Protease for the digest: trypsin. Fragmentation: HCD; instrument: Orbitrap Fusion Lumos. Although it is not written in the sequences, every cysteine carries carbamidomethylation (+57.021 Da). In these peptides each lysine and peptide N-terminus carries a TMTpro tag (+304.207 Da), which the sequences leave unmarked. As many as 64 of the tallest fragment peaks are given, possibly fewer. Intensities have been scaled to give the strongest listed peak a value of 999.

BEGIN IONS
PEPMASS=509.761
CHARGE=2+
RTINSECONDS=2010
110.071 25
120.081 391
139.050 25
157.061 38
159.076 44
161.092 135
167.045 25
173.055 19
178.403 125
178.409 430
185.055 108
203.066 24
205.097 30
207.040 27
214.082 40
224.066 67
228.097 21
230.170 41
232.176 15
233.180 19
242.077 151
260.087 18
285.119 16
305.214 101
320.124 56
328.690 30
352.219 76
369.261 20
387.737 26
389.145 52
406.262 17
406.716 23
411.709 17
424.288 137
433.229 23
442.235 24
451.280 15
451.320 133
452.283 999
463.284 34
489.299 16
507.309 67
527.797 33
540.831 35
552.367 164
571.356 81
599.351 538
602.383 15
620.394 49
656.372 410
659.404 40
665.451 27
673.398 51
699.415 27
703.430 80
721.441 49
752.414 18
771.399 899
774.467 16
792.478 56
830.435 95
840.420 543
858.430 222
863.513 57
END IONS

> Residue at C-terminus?
Alanine, A.

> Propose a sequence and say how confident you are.
FFGDSAA
Probability: 90%

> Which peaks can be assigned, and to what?
immonium F 120.081, int SA 159.076, y2 161.092, int GD 173.055, int DS-H2O 185.055, int DS 203.066, int FG 205.097, int GDS-H2O 242.077, int GDS 260.087, intact tag 305.214, int FGD 320.124, a1 424.288, b1 452.283, a2 571.356, b2 599.351, b3 656.372, b4 771.399, a5 830.435, b5-H2O 840.420, b5 858.430